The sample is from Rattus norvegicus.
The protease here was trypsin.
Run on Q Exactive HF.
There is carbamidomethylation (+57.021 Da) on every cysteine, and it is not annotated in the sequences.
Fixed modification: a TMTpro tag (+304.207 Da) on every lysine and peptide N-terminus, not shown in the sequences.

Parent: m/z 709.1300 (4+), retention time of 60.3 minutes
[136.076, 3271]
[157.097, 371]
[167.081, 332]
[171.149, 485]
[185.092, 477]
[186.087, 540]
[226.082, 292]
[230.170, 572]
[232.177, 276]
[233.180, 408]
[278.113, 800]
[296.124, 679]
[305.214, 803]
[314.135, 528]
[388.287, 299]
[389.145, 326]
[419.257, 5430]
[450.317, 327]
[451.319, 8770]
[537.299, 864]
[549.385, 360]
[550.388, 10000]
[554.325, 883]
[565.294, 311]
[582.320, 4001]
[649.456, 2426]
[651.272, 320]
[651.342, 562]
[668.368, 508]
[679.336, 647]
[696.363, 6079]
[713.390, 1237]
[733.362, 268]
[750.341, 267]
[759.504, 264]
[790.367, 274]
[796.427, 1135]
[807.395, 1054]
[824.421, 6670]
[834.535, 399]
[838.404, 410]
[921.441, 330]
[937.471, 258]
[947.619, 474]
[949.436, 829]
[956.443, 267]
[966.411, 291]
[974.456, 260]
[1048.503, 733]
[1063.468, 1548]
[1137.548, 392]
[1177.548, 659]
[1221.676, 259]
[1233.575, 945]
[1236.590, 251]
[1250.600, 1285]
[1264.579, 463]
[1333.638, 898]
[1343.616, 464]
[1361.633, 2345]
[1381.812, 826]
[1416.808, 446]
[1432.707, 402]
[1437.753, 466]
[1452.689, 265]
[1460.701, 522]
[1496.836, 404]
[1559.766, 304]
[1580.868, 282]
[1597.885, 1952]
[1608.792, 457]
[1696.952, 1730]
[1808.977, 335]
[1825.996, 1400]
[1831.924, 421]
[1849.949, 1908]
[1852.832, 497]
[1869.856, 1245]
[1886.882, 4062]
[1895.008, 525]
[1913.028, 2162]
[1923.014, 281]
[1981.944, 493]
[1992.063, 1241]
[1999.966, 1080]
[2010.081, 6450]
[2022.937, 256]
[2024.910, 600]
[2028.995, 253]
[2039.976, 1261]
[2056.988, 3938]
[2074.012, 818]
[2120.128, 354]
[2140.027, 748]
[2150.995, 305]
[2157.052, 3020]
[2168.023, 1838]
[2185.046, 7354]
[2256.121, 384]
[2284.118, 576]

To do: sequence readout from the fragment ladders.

A precursor at m/z 709.1300 with charge 4+ means a neutral mass of 2832.491 Da.

Starting from water plus a proton (19.018), the y series reads from the C-terminus:
y1 451.319: +432.301 = K(+304.21)
y2 550.388: +99.069 = V
y3 649.456: +99.068 = V
y5 834.535: +185.079 = a gap that may be A + N, or G + Q (this step gives no order)
y6 947.619: +113.084 = L/I
y(n) 1381.812: +434.193 = residues left unassigned
y(n) 1496.836: +115.024 = D
y(n) 1597.885: +101.049 = T
y(n) 1696.952: +99.067 = V
y(n) 1825.996: +129.044 = E
y(n) 1913.028: +87.032 = S
y(n) 2010.081: +97.053 = P
End of the y ladder to MH+: 823.42 = residues left unassigned

b series from the N-terminal end, starting value H+ (1.007):
b1 419.257: +418.250 = N with the terminal +304.21
b2 582.320: +163.063 = Y
b3 696.363: +114.043 = N
b4 824.421: +128.058 = Q
b(n) 1137.548: +313.127 = residues left unassigned
b(n) 1452.689: +315.141 = a gap that may be E + W (this step gives no order)
b(n) 1608.792: +156.103 = R
b(n) 1886.882: +278.090 = a gap that may be D + Y, or F + M, or M + M(+15.99) (this step gives no order)
b(n) 1999.966: +113.084 = L/I
b(n) 2056.988: +57.022 = G
b(n) 2185.046: +128.058 = Q
b(n) 2284.118: +99.072 = V
Last b ion to MH+ minus water: 531.37 = a gap that may be K(+304.21) + V (this step gives no order)

Partial sequence: NYNQPSEVTDR[gap 278.090]LGQVVK. I and L are not distinguished.

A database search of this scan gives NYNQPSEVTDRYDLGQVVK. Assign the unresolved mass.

The gap of 278.090 is YD, calculated 278.090.
Peptide mass: 2832.490 Da (calculated).

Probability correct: 99%
Matched peaks: 451.32 (y1 +K) | 550.39 (y2 +V) | 649.46 (y3 +V) | 834.54 (y5 +GQ) | 947.62 (y6 +L) | 1381.81 (y9 +RYD) | 1496.84 (y10 +D) | 1597.89 (y11 +T) | 1696.95 (y12 +V) | 1826.00 (y13 +E) | 1913.03 (y14 +S) | 2010.08 (y15 +P) | 713.39 (y16^3 +Q) | 419.26 (b1 +N) | 582.32 (b2 +Y) | 696.36 (b3 +N) | 824.42 (b4 +Q) | 1137.55 (b7 +PSE) | 1452.69 (b10 +VTD) | 1608.79 (b11 +R) | 1886.88 (b13 +YD) | 1999.97 (b14 +L) | 2056.99 (b15 +G) | 2185.05 (b16 +Q) | 2284.12 (b17 +V) | 759.50 (y4-18) | 1580.87 (y11-17) | 1808.98 (y13-17) | 1895.01 (y14-18) | 1992.06 (y15-18) | 2120.13 (y16-18) | 565.29 (b2-17) | 679.34 (b3-17) | 807.40 (b4-17) | 1869.86 (b13-17) | 1981.94 (b14-18) | 2039.98 (b15-17) | 2168.02 (b16-17) | 554.33 (a2) | 668.37 (a3) | 796.43 (a4) | 2029.00 (a15) | 2157.05 (a16) | 2256.12 (a17) | 157.10 (internal PS-28) | 167.08 (internal PS-18) | 185.09 (internal PS) | 186.09 (internal GQ) | 278.11 (internal YN) | 296.12 (internal PSE-18) | 314.14 (internal PSE) | 136.08 (imm Y) | 305.21 (whole tag)